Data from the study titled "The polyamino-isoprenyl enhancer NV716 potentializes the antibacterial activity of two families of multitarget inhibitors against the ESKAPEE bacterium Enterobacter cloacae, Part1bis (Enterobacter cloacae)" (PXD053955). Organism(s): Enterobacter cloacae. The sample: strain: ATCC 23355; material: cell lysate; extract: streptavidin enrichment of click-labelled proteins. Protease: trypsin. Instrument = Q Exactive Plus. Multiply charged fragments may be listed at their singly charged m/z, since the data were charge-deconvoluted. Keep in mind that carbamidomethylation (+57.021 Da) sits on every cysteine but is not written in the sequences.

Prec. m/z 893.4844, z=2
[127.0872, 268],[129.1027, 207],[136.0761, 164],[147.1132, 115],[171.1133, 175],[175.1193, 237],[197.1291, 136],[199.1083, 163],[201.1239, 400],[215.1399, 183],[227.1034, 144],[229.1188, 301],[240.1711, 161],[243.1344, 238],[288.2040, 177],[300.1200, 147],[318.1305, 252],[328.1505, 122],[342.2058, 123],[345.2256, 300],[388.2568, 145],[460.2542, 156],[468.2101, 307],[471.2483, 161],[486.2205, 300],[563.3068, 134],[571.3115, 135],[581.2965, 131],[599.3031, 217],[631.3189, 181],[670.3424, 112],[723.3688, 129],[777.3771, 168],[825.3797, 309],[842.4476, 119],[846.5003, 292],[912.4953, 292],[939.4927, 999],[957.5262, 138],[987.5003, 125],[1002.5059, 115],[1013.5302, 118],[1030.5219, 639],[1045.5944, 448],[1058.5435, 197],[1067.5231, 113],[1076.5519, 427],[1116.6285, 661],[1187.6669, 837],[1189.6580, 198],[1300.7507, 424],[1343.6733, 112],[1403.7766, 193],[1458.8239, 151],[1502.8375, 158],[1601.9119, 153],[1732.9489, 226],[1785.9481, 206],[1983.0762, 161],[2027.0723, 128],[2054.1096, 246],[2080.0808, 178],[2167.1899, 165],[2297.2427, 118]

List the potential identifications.
TPESAIAAAQGLLSDTLK [0.99]

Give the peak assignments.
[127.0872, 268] unknown,[129.1027, 207] y1-18,[136.0761, 164] unknown,[147.1132, 115] y1,[171.1133, 175] a2,[175.1193, 237] unknown,[197.1291, 136] unknown,[199.1083, 163] b2,[201.1239, 400] unknown,[215.1399, 183] unknown,[227.1034, 144] unknown,[229.1188, 301] unknown,[240.1711, 161] unknown,[243.1344, 238] unknown,[288.2040, 177] unknown,[300.1200, 147] unknown,[318.1305, 252] unknown,[328.1505, 122] b3,[342.2058, 123] unknown,[345.2256, 300] unknown,[388.2568, 145] unknown,[460.2542, 156] unknown,[468.2101, 307] b5-18,[471.2483, 161] unknown,[486.2205, 300] b5,[563.3068, 134] y5,[571.3115, 135] a6,[581.2965, 131] b6-18,[599.3031, 217] b6,[631.3189, 181] unknown,[670.3424, 112] b7,[723.3688, 129] b8-18,[777.3771, 168] unknown,[825.3797, 309] unknown,[842.4476, 119] unknown,[846.5003, 292] y8,[912.4953, 292] unknown,[939.4927, 999] unknown,[957.5262, 138] y9-17,[987.5003, 125] unknown,[1002.5059, 115] unknown,[1013.5302, 118] unknown,[1030.5219, 639] unknown,[1045.5944, 448] y10,[1058.5435, 197] unknown,[1067.5231, 113] unknown,[1076.5519, 427] unknown,[1116.6285, 661] y11,[1187.6669, 837] y12,[1189.6580, 198] unknown,[1300.7507, 424] y13,[1343.6733, 112] unknown,[1403.7766, 193] unknown,[1458.8239, 151] y15,[1502.8375, 158] unknown,[1601.9119, 153] unknown,[1732.9489, 226] unknown,[1785.9481, 206] parent,[1983.0762, 161] unknown,[2027.0723, 128] unknown,[2054.1096, 246] unknown,[2080.0808, 178] unknown,[2167.1899, 165] unknown,[2297.2427, 118] unknown

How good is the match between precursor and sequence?
Error in ppm: +1.3 (calculated m/z 893.4833).

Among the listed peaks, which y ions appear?
y1, y5, y8, y10, y11, y12, y13 and y15.

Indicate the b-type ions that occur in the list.
b2, b3, b5, b6 and b7.